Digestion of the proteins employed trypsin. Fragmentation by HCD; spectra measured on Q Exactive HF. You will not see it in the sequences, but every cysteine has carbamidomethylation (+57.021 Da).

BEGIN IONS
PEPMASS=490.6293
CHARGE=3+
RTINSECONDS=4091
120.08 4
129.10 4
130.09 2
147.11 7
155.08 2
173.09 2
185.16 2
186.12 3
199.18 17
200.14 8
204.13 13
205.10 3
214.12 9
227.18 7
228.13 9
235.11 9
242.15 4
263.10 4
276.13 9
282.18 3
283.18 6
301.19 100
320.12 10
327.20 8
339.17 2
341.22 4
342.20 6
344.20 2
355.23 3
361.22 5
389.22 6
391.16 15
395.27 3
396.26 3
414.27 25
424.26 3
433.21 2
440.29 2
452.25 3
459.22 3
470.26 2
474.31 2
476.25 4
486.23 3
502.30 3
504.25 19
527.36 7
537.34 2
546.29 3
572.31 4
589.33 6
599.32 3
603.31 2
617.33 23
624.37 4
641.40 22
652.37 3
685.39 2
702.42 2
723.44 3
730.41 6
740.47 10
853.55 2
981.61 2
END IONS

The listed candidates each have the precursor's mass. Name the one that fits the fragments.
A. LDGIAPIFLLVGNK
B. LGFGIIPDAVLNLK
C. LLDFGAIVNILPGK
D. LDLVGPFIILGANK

C - LLDFGAIVNILPGK. b and y ions matched: 2 for A, 1 for B, 14 for C and 4 for D.

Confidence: confident
Annotation:
y3	301.19
y4	414.27
b6	617.33
y6	641.40
a2	199.18
int DFGA	391.16
y2	204.13
y7	740.47
int DFG	320.12
int VN	214.12
int NI	228.13
int FGA	276.13
int DF-CO	235.11
int NI-CO	200.14
int IVN	327.20
y5	527.36
b2	227.18
y1	147.11
b7	730.41
int FGAI	389.22
b3	342.20
a6	589.33
y3-H2O	283.18
int NIL	341.22
imm(F)	120.08
y1-H2O	129.10
y6-NH3	624.37
int GAI	242.15
int DF	263.10
b6-H2O	599.32
y4-H2O	396.26
int FG	205.10
y7-NH3	723.44
y2-H2O	186.12
b5	546.29
y1-NH3	130.09
a7	702.42
int IVNI	440.29
int LDFG	433.21
y10	981.61
int PG	155.08
y8	853.55